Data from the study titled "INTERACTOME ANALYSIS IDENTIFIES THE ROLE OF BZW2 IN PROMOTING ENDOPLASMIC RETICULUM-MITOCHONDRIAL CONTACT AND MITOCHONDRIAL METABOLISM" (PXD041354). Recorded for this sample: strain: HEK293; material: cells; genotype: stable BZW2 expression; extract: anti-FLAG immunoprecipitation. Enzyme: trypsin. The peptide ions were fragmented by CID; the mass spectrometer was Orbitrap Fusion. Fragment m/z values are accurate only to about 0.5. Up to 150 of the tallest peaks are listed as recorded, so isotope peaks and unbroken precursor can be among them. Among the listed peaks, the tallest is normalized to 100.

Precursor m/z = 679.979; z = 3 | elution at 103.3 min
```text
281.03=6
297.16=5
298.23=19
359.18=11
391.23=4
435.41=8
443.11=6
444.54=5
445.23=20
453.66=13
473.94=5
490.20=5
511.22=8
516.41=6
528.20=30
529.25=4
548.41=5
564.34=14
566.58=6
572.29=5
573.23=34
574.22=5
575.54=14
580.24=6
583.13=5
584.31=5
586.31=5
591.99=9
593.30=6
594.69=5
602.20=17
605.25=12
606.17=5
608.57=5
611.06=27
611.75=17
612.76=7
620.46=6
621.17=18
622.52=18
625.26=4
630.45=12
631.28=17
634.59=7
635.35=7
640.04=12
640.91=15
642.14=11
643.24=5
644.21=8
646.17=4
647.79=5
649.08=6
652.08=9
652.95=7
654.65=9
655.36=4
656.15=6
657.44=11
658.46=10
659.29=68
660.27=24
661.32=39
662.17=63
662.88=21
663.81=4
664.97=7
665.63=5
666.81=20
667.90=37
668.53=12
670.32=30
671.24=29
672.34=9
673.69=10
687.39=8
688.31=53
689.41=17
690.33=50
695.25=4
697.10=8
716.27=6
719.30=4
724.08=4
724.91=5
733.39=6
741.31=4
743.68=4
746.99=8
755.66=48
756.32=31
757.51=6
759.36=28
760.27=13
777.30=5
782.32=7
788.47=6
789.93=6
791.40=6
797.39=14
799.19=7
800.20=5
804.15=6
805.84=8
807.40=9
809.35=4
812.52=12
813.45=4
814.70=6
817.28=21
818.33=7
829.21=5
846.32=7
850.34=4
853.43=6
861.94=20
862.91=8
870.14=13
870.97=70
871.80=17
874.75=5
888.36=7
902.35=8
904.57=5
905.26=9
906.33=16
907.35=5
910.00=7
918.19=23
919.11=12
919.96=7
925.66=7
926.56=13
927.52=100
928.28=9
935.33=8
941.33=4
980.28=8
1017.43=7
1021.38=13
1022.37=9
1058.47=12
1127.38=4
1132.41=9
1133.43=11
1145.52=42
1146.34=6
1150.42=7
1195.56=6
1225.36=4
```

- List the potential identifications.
  GQNDLMGTAEDFADQFLR(+10.01), probability 99%

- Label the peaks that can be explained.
  298.23 → y2
445.23 → y3
453.66 → y7^2
511.22 → y8^2 or b5-NH3
528.20 → b5
529.25 → b5 isotope
573.23 → y4
574.22 → y4 isotope
611.75 → y10^2
631.28 → a6 or b12-H2O^2
659.29 → b6
660.27 → b6 isotope
662.17 → y11^2
666.81 → b13-H2O^2
670.32 → y5-H2O
688.31 → y5
689.41 → y5 isotope
690.33 → y12^2
716.27 → b7
741.31 → y6-H2O
755.66 → y13^2
759.36 → y6
760.27 → y6 isotope
797.39 → b15^2
812.52 → y14^2
817.28 → b8
818.33 → b8 isotope
870.14 → y15^2
870.97 → b16^2
888.36 → b9
906.33 → y7
907.35 → y7 isotope
927.52 → b17^2
1017.43 → b10
1021.38 → y8
1022.37 → y8 isotope
1132.41 → b11
1133.43 → y9-NH3
1150.42 → y9

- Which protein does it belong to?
  Surfeit locus protein 4 (SURF4, O15260), residues 2 to 19.

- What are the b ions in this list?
  b5, b6, b7, b8, b9, b10, b11, b15, b16 and b17.

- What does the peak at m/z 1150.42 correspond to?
  m/z 1150.42 corresponds to y9, i.e. the last 9 residues (EDFADQFLR), charge 1+.

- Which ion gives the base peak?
  m/z 927.52 is assigned as b17^2, that is, the first 17 residues (GQNDLMGTAEDFADQFL), charge 2+.